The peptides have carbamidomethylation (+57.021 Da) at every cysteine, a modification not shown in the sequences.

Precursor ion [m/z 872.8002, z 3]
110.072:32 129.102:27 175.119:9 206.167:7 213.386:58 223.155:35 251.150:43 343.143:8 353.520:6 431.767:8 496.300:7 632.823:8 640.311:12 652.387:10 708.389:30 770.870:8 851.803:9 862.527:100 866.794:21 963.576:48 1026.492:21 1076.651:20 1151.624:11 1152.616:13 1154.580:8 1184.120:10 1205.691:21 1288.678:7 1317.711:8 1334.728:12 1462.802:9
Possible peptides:
1. HLM(+15.99)ELSALDKQEELTPLGVHLAR, probability 99%
Mods: oxidation on M3
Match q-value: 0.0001
Species: Mus musculus
Residues the ladder does not order: H1-L2, M3-L5, S6-D9, P16-L17, G18-V19, H20-A22
Fragment ions: immonium H 110.072 | y1 175.119 | a2 223.155 | b2 251.150 | y8^2 431.767 | y4 496.300 | b11-H2O^2 632.823 | b5 640.311 | y6 652.387 | b13^2 770.870 | y8 862.527 | parent-H2O^3 866.794 | y9 963.576 | b9 1026.492 | y10 1076.651 | b10 1154.580 | y11 1205.691 | y12-NH3 1317.711 | y12 1334.728 | y13 1462.802

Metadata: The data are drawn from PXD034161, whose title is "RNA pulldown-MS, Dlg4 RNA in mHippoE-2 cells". The sample analysed here came from Mus musculus. Protein cleavage by trypsin. Instrument: Q Exactive HF.